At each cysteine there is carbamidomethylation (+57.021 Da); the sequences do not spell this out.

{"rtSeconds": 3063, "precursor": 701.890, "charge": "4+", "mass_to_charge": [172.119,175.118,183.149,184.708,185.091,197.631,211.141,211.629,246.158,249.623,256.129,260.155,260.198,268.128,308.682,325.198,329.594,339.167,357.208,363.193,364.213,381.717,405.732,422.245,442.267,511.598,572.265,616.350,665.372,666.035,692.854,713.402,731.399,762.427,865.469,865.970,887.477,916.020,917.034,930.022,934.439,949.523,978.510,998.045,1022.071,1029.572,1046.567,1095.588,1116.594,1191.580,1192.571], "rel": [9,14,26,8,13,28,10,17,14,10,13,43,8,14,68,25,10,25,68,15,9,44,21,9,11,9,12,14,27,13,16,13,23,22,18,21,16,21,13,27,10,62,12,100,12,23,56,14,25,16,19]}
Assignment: ARPPPPPPPPAPPRPPPAAPSPPAAPGPR
Confidence: highly likely, 90%
Not ruled out: none
Mods: none
Chemical formula: C131H202N38O31
Calculated mass: 2803.5398 Da
Intensity explained: 62%
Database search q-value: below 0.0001
Measured neutral mass: 2803.531 Da
Peaks accounted for:
| m/z | ion |
|---|---|
| 998.045 | y21++ |
| 357.208 | b7++ |
| 308.682 | b6++ |
| 949.523 | y20++ |
| 1046.567 | y22++ |
| 381.717 | y8++ |
| 260.155 | b5++ |
| 665.372 | y7 |
| 930.022 | b19++ |
| 325.198 | b3 |
| 762.427 | y8 |
| 865.970 | y18++ iso1 |
| 405.732 | b8++ |
| 865.469 | y18++ |
| 211.629 | b4++ |
| 616.350 | b6 |
| 175.118 | y1 |
| 185.091 | internal PS |
| 713.402 | b7 |
| 256.129 | internal APS |
| 1022.071 | b21++ |
| 422.245 | b4 |

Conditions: Sample: Homo sapiens. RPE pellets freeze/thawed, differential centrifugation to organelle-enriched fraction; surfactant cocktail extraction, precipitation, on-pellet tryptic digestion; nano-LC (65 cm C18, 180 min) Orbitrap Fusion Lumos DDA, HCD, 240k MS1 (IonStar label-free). Sample conditions: material: retinal pigment epithelium, organelle-enriched fraction; clinical group: no AMD (Minnesota Grading System stage 1). Digestion was done with trypsin. Mass spectrometer used: Orbitrap Fusion Lumos.